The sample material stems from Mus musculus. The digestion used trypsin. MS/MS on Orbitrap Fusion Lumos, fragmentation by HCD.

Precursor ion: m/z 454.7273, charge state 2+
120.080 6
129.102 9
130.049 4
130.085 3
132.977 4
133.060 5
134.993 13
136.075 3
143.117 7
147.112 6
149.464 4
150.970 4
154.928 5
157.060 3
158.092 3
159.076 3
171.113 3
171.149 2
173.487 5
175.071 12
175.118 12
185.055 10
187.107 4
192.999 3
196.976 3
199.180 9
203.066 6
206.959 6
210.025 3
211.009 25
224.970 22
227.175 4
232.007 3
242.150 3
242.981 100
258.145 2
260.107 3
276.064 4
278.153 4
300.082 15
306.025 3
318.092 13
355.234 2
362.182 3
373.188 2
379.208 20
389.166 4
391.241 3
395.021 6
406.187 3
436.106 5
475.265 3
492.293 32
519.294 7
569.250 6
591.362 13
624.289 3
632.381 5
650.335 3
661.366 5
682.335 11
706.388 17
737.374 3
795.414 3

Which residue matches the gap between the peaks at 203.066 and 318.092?
A difference of 115.026 is observed; it matches aspartate (D), residue mass 115.027.

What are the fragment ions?
175.118 y1 +R, 379.208 y3 +GF, 492.293 y4 +I, 591.362 y5 +V, 706.388 y6 +D, 203.066 b2 +DS, 318.092 b3 +D, 158.092 y1-NH3, 362.182 y3-NH3, 475.265 y4-NH3, 185.055 b2-H2O, 300.082 b3-H2O, 569.250 b6-H2O, 175.071 a2, 120.080 immonium F

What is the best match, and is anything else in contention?
DSDVIGFR
Probability correct: 99%
Not ruled out: -

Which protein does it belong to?
Intermembrane lipid transfer protein VPS13C (Vps13c, Q8BX70), residues 1076 to 1083.

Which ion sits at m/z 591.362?
You are looking at y5 at m/z 591.362, which corresponds to the last 5 residues (VIGFR), charge 1+.

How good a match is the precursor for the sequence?
Taking 454.7272 as the calculated m/z, the error equals +0.1 ppm.

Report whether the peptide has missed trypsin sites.
No, none.